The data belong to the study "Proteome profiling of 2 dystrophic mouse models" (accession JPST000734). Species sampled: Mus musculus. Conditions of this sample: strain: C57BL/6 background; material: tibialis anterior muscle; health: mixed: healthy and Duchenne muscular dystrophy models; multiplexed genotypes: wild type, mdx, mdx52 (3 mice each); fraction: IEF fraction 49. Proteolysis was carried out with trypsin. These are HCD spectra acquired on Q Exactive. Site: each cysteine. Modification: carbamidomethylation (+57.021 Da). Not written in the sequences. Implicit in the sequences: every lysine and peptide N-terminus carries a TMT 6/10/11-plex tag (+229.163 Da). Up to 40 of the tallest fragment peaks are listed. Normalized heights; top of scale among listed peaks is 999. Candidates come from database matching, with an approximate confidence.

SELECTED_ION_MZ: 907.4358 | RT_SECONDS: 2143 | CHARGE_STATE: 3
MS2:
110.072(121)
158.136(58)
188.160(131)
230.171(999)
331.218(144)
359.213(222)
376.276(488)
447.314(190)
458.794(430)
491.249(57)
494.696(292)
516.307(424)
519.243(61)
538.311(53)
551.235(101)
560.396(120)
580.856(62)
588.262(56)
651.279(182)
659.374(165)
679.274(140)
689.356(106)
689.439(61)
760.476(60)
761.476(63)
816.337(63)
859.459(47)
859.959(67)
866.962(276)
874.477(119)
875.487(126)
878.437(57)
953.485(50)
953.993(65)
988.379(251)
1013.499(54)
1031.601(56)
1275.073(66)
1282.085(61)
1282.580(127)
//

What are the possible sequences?
ECCHGDLLECADDRAELAK
Estimated probability: 99%
Next best: none

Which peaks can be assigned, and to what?
230.171 (intact tag); 376.276 (y1+); 458.794 (y6++); 516.307 (y7++); 494.696 (b6++); 866.962 (y13++); 988.379 (b6+); 359.213 (b1+); 447.314 (y2+); 651.279 (a3+); 331.218 (a1+); 679.274 (b3+); 110.072 (imm H); 560.396 (y3+); 689.356 (y10++); 551.235 (b7++); 816.337 (b4+); 519.243 (b2+); 689.439 (y4+); 760.476 (y5+); 491.249 (a2+); 1031.601 (y7+)

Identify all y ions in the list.
y1, y2, y3, y4, y5, y6, y7, y10 and y13.

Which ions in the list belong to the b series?
b1, b2, b3, b4, b6 and b7.

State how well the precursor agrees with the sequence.
From the calculated m/z, 907.4329, an error of +3.2 ppm follows.

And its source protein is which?
Albumin (Alb, P07724), residues 268 to 286.